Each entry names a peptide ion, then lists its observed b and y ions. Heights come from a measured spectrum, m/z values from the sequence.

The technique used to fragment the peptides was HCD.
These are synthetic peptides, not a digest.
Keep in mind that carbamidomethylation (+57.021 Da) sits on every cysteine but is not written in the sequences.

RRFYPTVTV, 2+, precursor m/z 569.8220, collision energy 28
118.0863,"6" "y1+"
219.1339,"83" "y2+"
313.2095,"6" "b2+"
360.7007,"8" "b5++"
411.2245,"29" "b6++"
460.2779,"5" "b3+"
460.7587,"63" "b7++"
511.2825,"100" "b8++"
516.3028,"19" "y5+"
623.3412,"15" "b4+"
679.3661,"9" "y6+"
920.5101,"27" "b7+"

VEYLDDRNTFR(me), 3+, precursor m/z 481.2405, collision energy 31
189.1346,"6" "y1+"
229.1183,"14" "b2+"
354.2010,"13" "y5++"
392.1816,"1" "b3+"
411.7145,"34" "y6++"
469.2279,"10" "y7++"
525.7700,"14" "y8++"
551.2936,"3" "y4+"
607.3016,"100" "y9++"
671.8229,"57" "y10++"

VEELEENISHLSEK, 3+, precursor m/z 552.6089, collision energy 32
147.1128,"25" "y1+"
229.1183,"100" "b2+"
276.1554,"8" "y2+"
307.1689,"2" "y5++"
350.6848,"5" "y6++"
358.1609,"22" "b3+"
363.1874,"40" "y3+"
407.2269,"4" "y7++"
464.2484,"9" "y8++"
471.2449,"3" "b4+"
476.2715,"22" "y4+"
528.7697,"19" "y9++"
593.2910,"29" "y10++"
600.2875,"2" "b5+"
613.3304,"24" "y5+"
647.3197,"1" "b11++"
649.8329,"32" "y11++"
700.3624,"71" "y6+"
714.3542,"28" "y12++"
729.3301,"2" "b6+"
778.8755,"18" "y13++"
813.4465,"19" "y7+"
843.3730,"1" "b7+"
927.4894,"25" "y8+"
1056.5320,"27" "y9+"
1185.5746,"20" "y10+"
1298.6587,"4" "y11+"

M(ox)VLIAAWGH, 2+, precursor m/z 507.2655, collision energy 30
156.0768,"50" "y1+"
213.0982,"60" "y2+"
247.1111,"84" "b2+"
360.1952,"100" "b3+"
399.1775,"44" "y3+"
470.2146,"35" "y4+"
473.2792,"7" "b4+"
541.2518,"79" "y5+"
544.3163,"2" "b5+"
615.3535,"3" "b6+"
654.3358,"70" "y6+"
767.4199,"81" "y7+"
866.4883,"6" "y8+"

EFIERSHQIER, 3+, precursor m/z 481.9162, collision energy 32
175.1190,"17" "y1+"
277.1183,"5" "b2+"
304.1616,"7" "y2+"
341.6852,"3" "y5++"
385.2012,"2" "y6++"
417.2456,"24" "y3+"
450.2221,"5" "b7++"
463.2518,"19" "y7++"
514.2514,"2" "b8++"
527.7731,"52" "y8++"
545.3042,"29" "y4+"
584.3151,"100" "y9++"
657.8493,"23" "y10++"
682.3631,"4" "y5+"
762.3781,"1" "b6+"
769.3951,"5" "y6+"
899.4370,"2" "b7+"

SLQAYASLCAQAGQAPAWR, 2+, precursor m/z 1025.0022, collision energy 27
175.1190,"9" "y1+"
201.1234,"11" "b2+"
329.1819,"12" "b3+"
400.2191,"34" "b4+"
529.2881,"100" "y4+"
600.3253,"47" "y5+"
634.3195,"11" "b6+"
785.4053,"44" "y7+"
856.4424,"47" "y8+"
984.5010,"33" "y9+"
1055.5381,"54" "y10+"
1215.5687,"97" "y11+"
1328.6528,"43" "y12+"
1415.6848,"99" "y13+"
1486.7219,"71" "y14+"
1520.7162,"15" "b15+"
1649.7853,"13" "y15+"

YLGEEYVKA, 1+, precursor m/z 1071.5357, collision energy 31
218.1499,"83" "y2+"
277.1547,"57" "b2+"
317.2183,"25" "y3+"
334.1761,"39" "b3+"
463.2187,"78" "b4+"
480.2816,"52" "y4+"
592.2613,"100" "b5+"
609.3243,"37" "y5+"
755.3246,"85" "b6+"
795.3883,"42" "y7+"
854.3931,"48" "b7+"